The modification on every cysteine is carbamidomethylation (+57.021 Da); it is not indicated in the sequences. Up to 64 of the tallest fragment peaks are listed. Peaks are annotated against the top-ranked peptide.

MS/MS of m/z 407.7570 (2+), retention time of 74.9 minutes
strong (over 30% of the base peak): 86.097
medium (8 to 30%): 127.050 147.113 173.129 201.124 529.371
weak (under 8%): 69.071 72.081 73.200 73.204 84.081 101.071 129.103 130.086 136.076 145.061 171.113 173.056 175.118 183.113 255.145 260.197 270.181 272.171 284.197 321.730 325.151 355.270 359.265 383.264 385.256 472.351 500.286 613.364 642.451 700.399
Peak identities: {"147.113": "y1", "260.197": "y2", "359.265": "y3", "472.351": "y4", "529.371": "y5", "642.451": "y6", "321.730": "y6(2+)", "173.056": "b2", "129.103": "y1-H2O", "130.086": "y1-NH3", "325.151": "b4-H2O", "145.061": "a2", "171.113": "LG internal", "270.181": "GLV internal", "284.197": "LGL internal", "383.264": "LGLV internal", "72.081": "Imm-V", "84.081": "Imm-K-NH3", "86.097": "Imm-L/I"}
Top candidate: GDLGLVLK - secure, 99%
Calculated mass: 813.4960 Da
Error: +4.2 ppm
Share of listed intensity explained: 69%
Bond coverage: 6 of 7
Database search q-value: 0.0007
From protein: Calnexin (NEMVEDRAFT_v1g80092, A7RFV3)
Position in protein: 34-41
Species: Nematostella vectensis
Precursor neutral mass: 813.499 Da

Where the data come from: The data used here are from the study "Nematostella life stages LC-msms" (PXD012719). The sample originates from Nematostella vectensis. Proteins were proteolysed with trypsin. Acquisition details: instrument Q Exactive, fragmentation HCD.